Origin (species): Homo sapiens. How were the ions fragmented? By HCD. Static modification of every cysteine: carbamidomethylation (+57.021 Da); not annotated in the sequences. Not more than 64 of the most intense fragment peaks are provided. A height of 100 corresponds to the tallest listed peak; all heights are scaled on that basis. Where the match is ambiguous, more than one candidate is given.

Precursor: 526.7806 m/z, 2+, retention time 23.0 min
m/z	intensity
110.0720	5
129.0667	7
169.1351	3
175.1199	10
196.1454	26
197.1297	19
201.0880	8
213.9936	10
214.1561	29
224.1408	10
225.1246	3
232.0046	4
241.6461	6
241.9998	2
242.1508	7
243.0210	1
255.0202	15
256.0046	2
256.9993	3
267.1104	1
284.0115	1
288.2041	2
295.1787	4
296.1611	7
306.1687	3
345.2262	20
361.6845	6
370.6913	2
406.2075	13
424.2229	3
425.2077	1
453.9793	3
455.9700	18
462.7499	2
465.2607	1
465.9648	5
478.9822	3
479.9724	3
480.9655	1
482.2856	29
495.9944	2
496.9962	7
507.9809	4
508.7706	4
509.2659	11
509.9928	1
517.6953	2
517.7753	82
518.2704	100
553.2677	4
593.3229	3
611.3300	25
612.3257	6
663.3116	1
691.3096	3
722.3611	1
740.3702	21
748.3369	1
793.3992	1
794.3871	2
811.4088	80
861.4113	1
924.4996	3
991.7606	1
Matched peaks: 175.1199 y1 +R, 288.2041 y2 +L, 345.2262 y3 +G, 482.2856 y4 +H, 241.6461 y4++, 611.3300 y5 +E, 306.1687 y5++, 740.3702 y6 +E, 370.6913 y6++, 811.4088 y7 +A, 406.2075 y7++, 924.4996 y8 +I, 462.7499 y8++, 242.1508 b2 +QI, 465.2607 y4-NH3, 593.3229 y5-H2O, 722.3611 y6-H2O, 361.6845 y6-H2O++, 793.3992 y7-H2O, 794.3871 y7-NH3, 224.1408 b2-H2O, 225.1246 b2-NH3, 295.1787 b3-H2O, 296.1611 b3-NH3, 424.2229 b4-H2O, 425.2077 b4-NH3, 553.2677 b5-H2O, 691.3096 b6-NH3, 861.4113 b8-NH3, 214.1561 a2, 517.7753 precursor-H2O++, 518.2704 precursor-NH3++, 201.0880 int. AE, 267.1104 int. EH, 110.0720 imm. H
Peptide matches:
  QIAEEHGLR [very high, 99%]
Molecular formula: C44H73N15O15
Calculated monoisotopic mass: 1051.5411 Da
Error: +5.3 ppm
From protein: DNA-binding protein SMUBP-2 (IGHMBP2, P38935)
Taxon: Homo sapiens
Precursor neutral mass: 1051.547 Da